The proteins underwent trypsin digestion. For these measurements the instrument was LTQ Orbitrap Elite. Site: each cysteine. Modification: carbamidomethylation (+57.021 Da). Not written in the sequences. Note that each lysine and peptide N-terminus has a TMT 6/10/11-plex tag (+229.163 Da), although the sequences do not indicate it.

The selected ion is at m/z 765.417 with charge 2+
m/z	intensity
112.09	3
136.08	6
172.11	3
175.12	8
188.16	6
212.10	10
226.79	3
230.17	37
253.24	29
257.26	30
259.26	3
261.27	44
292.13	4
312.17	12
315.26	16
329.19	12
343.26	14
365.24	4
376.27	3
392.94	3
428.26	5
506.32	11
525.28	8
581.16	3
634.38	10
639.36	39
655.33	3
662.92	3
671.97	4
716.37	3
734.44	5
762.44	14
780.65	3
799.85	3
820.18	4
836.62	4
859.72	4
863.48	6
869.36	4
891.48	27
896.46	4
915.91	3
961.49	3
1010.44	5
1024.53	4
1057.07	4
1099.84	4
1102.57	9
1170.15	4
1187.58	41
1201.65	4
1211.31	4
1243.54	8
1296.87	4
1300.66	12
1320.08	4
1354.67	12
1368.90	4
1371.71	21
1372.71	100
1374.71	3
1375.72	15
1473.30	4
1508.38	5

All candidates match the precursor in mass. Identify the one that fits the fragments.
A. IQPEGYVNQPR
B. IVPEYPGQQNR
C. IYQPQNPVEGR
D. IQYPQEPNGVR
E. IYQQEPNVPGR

Which one? E, IYQQEPNVPGR. The matched b and y ions number 3 for A, 3 for B, 7 for C, 5 for D and 14 for E.

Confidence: very high
Annotation: immonium R-NH3 at 112.09; immonium Y at 136.08; y1 at 175.12; cleaved tag at 230.17; y3-NH3 at 312.17; a1 at 315.26; y3 at 329.19; b1 at 343.26; y4 at 428.26; b2 at 506.32; y5-NH3 at 525.28; b3 at 634.38; y6 at 639.36; a4 at 734.44; b4 at 762.44; a5 at 863.48; b5 at 891.48; y8 at 896.46; y9 at 1024.53; b7 at 1102.57; y10 at 1187.58; b8 at 1201.65